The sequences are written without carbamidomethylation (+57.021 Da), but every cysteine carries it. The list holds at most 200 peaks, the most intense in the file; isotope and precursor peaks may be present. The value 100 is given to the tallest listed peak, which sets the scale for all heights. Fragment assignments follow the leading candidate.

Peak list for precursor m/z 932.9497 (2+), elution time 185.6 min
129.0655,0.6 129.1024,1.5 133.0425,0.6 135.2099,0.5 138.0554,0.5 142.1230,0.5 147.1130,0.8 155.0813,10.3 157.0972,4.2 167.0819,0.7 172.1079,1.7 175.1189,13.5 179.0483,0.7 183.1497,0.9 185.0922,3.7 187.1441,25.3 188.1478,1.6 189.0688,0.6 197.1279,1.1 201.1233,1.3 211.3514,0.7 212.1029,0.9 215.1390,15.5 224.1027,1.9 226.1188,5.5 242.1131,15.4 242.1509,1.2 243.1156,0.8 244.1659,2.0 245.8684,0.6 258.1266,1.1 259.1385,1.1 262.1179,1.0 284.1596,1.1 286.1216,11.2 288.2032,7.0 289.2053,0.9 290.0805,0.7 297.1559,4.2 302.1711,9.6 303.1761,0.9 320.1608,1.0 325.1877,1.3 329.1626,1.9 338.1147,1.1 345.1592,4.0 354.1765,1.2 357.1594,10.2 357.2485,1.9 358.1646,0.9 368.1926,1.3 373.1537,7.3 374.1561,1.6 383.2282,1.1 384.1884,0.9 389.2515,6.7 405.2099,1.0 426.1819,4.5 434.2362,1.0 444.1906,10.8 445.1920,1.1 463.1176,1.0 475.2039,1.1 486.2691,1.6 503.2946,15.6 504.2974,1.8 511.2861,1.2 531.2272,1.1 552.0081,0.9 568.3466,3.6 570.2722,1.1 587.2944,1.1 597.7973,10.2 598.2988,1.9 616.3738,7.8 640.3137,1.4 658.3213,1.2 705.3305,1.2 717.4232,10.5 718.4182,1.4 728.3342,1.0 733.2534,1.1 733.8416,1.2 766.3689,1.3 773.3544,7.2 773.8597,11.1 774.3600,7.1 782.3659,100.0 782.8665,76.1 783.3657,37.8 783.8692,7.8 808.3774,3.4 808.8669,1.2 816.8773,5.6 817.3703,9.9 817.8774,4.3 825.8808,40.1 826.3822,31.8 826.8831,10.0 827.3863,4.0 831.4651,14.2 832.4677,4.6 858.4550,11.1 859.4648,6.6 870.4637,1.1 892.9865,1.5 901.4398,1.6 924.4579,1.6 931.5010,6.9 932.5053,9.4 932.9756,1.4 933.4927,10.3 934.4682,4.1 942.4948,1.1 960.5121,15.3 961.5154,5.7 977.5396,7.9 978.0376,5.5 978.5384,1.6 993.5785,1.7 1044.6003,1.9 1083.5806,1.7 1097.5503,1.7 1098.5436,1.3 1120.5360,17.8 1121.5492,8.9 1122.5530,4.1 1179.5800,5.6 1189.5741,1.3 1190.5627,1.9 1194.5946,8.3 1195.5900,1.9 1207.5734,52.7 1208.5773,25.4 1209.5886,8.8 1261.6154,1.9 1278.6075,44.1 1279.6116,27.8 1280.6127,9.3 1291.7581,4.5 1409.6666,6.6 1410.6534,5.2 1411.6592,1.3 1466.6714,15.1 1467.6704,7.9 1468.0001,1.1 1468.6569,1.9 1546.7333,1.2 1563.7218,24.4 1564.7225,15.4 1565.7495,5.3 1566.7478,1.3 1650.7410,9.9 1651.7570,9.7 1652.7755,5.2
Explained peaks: 175.1189: y1 +R | 288.2032: y2 +L | 389.2515: y3 +T | 503.2946: y4 +N | 616.3738: y5 +L | 717.4232: y6 +T | 831.4651: y7 +N | 960.5121: y8 +E | 1120.5360: y9 +C | 1207.5734: y10 +S | 1278.6075: y11 +A | 1409.6666: y12 +M | 705.3305: y12^2 | 1466.6714: y13 +G | 733.8416: y13^2 | 1563.7218: y14 +P | 782.3659: y14^2 | 1650.7410: y15 +S | 825.8808: y15^2 | 215.1390: b2 +TI | 302.1711: b3 +S | 587.2944: b6 +PGM | 658.3213: b7 +A | 486.2691: y4-NH3 | 942.4948: y8-H2O | 1189.5741: y10-H2O | 1190.5627: y10-NH3 | 773.3544: y14-H2O^2 | 773.8597: y14-NH3^2 | 816.8773: y15-H2O^2 | 817.3703: y15-NH3^2 | 197.1279: b2-H2O | 284.1596: b3-H2O | 640.3137: b7-H2O | 187.1441: a2 | 155.0813: PG internal | 157.0972: SP-CO internal | 167.0819: SP-H2O internal | 185.0922: SP internal | 189.0688: GM internal | 201.1233: IS internal | 224.1027: SPG-H2O internal | 242.1131: SPG internal | 286.1216: PGM internal | 290.0805: CE internal | 357.1594: PGMA internal | 373.1537: SPGM internal | 444.1906: PGMAS internal | 133.0425: immonium C(cam) | 188.1478: a2 isotope | 243.1156: SPG internal isotope | 289.2053: y2 isotope | 303.1761: b3 isotope | 358.1646: PGMA internal isotope | 374.1561: SPGM internal isotope | 445.1920: PGMAS internal isotope | 504.2974: y4 isotope | 774.3600: y14-NH3^2 isotope | 782.8665: y14^2 isotope | 783.3657: y14^2 2nd isotope | 783.8692: y14^2 3rd isotope | 817.8774: y15-NH3^2 isotope | 826.3822: y15^2 isotope | 826.8831: y15^2 2nd isotope | 827.3863: y15^2 3rd isotope | 832.4677: y7 isotope | 961.5154: y8 isotope | 1121.5492: y9 isotope | 1122.5530: y9 2nd isotope | 1208.5773: y10 isotope | 1209.5886: y10 2nd isotope | 1279.6116: y11 isotope | 1280.6127: y11 2nd isotope | 1467.6704: y13 isotope | 1564.7225: y14 isotope | 1651.7570: y15 isotope
Putative peptide: TISPGMASCENTLNTLR, probability 0.99
Modifications: only the fixed ones
Monoisotopic mass: 1863.8819 Da
Explained intensity: 81%
Bonds covered: 15 of 16
Protein: Kinesin-like protein KIF2A (KIF2A, O00139)
Location: 529-545
Organism: Homo sapiens
Neutral mass: 1863.885 Da
Residues the ladder does not order: T1-I2

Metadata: The sample was sourced from Homo sapiens. Sample conditions: material: peripheral blood mononuclear cell nuclear extract; treatment: none (nuclear proteome); extract: nuclear extract, FASP digest; method: label-free, SAX fractionation; fraction: SAX pH 11. These are HCD spectra.